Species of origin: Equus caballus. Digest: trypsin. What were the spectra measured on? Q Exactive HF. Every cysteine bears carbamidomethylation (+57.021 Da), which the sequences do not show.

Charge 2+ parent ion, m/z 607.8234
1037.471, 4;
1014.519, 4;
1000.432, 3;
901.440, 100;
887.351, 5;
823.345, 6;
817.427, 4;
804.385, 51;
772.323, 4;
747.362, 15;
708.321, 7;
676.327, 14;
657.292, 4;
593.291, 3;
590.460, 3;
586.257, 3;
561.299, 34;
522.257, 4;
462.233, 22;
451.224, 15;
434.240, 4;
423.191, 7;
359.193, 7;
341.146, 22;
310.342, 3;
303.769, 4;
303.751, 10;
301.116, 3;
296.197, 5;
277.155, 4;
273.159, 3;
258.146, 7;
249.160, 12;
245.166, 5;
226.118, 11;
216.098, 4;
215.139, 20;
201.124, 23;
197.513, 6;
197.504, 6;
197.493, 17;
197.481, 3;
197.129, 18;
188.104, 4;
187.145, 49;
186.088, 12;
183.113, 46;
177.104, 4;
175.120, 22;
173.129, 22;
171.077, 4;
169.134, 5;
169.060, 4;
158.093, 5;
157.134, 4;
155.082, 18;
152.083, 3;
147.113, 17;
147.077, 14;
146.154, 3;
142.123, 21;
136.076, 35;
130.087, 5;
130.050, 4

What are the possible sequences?
VTLPGADVSAER (near certain)

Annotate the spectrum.
175.120 y1 | 462.233 y4 | 561.299 y5 | 676.327 y6 | 747.362 y7 | 804.385 y8 | 901.440 y9 | 451.224 y9^2 | 1014.519 y10 | 201.124 b2 | 158.093 y1-17 | 183.113 b2-18 | 296.197 b3-18 | 173.129 a2 | 155.082 PG internal | 187.145 TL-28 internal | 197.129 TL-18 internal | 215.139 TL internal | 226.118 PGA internal | 258.146 VSA internal | 341.146 PGAD internal

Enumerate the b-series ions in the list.
b2.

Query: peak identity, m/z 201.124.
The peak at m/z 201.124 is the ion b2, which here means the first 2 residues (VT), charge 1+.